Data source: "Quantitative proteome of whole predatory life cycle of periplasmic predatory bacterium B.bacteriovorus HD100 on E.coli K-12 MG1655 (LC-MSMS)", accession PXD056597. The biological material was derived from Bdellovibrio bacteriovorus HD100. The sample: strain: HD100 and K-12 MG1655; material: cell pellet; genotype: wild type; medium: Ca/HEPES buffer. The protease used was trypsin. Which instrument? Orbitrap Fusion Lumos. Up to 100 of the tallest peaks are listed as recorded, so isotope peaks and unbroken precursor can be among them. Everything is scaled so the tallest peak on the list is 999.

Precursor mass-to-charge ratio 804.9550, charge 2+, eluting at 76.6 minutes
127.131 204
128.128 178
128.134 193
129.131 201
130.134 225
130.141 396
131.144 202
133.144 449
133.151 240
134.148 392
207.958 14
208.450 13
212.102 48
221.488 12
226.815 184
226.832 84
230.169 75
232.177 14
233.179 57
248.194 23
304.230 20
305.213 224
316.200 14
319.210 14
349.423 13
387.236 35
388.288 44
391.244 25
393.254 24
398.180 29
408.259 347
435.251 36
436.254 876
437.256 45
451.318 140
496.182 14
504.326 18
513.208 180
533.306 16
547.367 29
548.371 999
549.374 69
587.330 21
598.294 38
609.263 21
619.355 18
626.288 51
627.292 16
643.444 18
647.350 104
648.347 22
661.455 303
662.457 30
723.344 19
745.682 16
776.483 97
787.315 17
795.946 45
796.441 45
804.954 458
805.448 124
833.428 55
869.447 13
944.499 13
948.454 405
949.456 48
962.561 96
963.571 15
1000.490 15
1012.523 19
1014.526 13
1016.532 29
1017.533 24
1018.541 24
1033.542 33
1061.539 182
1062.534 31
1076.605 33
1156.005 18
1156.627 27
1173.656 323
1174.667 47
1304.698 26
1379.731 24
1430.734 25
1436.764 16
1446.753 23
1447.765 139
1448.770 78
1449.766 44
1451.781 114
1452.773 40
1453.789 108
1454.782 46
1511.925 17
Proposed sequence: [TMTpro]-MPNWDLPK[TMTpro]
Estimated confidence: 0.99
Modified residues: a TMTpro tag on the N-terminus and a TMTpro tag on K8 | Monoisotopic mass: 1607.8991 Da | Error: -2.3 ppm | Cleavages seen: 7 of 7 | From protein: Elongation factor G-binding protein C-terminal treble-clef zinc-finger domain-containing protein (Bd3676, Q6MH80) | Position in protein: 67-74 | Observed mass: 1607.895 Da | Residues whose order the peaks leave open: none
Marked peaks: 127.131 tag reporter, 128.128 tag reporter, 128.134 tag reporter, 129.131 tag reporter, 130.134 tag reporter, 130.141 tag reporter, 131.144 tag reporter, 133.144 tag reporter, 133.151 tag reporter, 134.148 tag reporter, 212.102 int(PN), 305.213 whole tag, 398.180 int(PNW), 408.259 a1, 436.254 b1, 437.256 b1 isotope, 451.318 y1, 513.208 int(PNWD), 533.306 b2, 548.371 y2, 549.374 y2 isotope, 587.330 y7++, 619.355 a3, 626.288 int(PNWDL), 627.292 int(PNWDL) isotope, 643.444 y3-H2O, 647.350 b3, 661.455 y3, 662.457 y3 isotope, 723.344 int(PNWDLP), 776.483 y4, 795.946 precursor-H2O++, 796.441 precursor-H2O++ isotope, 804.954 precursor++, 833.428 b4, 948.454 b5, 949.456 b5 isotope, 962.561 y5, 963.571 y5 isotope, 1033.542 a6, 1061.539 b6, 1062.534 b6 isotope, 1076.605 y6, 1156.627 y7-NH3, 1173.656 y7, 1174.667 y7 isotope